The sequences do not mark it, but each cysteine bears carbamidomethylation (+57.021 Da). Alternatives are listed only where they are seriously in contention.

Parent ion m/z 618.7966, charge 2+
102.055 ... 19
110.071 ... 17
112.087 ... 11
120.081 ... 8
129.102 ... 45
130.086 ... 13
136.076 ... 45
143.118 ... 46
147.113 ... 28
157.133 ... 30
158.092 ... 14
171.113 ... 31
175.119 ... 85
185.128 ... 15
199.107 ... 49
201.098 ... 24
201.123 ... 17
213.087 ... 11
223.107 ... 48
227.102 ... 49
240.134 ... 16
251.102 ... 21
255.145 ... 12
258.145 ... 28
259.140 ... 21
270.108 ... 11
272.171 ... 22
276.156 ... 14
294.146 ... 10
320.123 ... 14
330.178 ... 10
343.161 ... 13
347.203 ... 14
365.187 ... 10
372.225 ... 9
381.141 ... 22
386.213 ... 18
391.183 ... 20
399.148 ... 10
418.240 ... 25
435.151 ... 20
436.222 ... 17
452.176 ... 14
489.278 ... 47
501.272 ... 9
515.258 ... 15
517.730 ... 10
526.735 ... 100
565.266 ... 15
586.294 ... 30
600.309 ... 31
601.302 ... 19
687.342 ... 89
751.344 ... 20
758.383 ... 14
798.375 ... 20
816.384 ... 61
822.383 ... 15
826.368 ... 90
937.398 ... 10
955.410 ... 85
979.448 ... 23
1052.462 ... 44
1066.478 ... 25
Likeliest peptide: GLSYETAENPR
Match confidence: very high
Modified residues: none
Theoretical neutral mass: 1235.5782 Da
Precursor error: +0.3 ppm
Share of listed intensity explained: 35%
Bonds covered: 9 of 10
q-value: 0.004
Protein match: Reticulon-1 (RTN1, Q16799)
Position in protein: 365-375
Order not fixed by the main ion series: G1-L2
What each peak is: 687.342 = y6, 175.119 = y1, 816.384 = y7, 143.118 = a2, 136.076 = imm(Y), 171.113 = b2, 586.294 = y5, 258.145 = b3, 1066.478 = y9, 979.448 = y8, 272.171 = y2, 798.375 = y7-H2O, 102.055 = imm(E), 386.213 = y3, 240.134 = b3-H2O, 515.258 = y4, 158.092 = y1-NH3, 255.145 = y2-NH3, 112.087 = imm(R-NH3)

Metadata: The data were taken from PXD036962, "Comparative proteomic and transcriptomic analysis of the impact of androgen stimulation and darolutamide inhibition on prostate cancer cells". Sample source (organism): Homo sapiens. Conditions of this sample: strain: VCaP; material: prostate cancer cell line. Digested with trypsin. Run on Q Exactive Plus, fragmented with HCD.